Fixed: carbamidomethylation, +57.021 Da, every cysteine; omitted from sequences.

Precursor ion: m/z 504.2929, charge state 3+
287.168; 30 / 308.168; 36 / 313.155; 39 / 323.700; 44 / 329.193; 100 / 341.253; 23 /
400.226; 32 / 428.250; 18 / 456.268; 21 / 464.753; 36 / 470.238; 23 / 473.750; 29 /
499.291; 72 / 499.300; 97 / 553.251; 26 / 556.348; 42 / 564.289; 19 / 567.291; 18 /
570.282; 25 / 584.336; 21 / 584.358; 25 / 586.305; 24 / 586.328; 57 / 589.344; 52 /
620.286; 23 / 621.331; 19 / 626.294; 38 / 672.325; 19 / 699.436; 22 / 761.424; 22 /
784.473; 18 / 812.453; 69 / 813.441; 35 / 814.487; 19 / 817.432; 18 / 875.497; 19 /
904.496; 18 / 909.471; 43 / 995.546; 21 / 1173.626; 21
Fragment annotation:
  329.193 y3
  400.226 y4
  499.300 y5
  586.328 y6
  341.253 b3
  584.336 b5
  812.453 b7
  995.546 b9-NH3
Proposed sequence: KVLDQLDLSVAPGR
Probability: 99%
Chemical formula: C66H115N19O21 | Calculated mass: 1509.8515 Da | Cleavages seen: 7 of 13 | Source protein: Organic solvent resistance transport system ATP-binding protein (CCNA_03810, A0A0H3CG33) | Location: 21-34 | Neutral mass: 1509.857 Da | Order taken from the database: K1-L3, D4-Q5, L6-D7, P12-R14

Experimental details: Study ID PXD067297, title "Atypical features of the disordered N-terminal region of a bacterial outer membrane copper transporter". The sample was obtained from Caulobacter vibrioides NA1000. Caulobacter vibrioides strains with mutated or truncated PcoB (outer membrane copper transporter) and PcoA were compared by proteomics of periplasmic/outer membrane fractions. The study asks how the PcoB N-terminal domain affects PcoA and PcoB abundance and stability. Experimental condition: strain: NA1000; medium: PYE. The proteins were cleaved with trypsin. Instrument for these spectra: timsTOF Pro.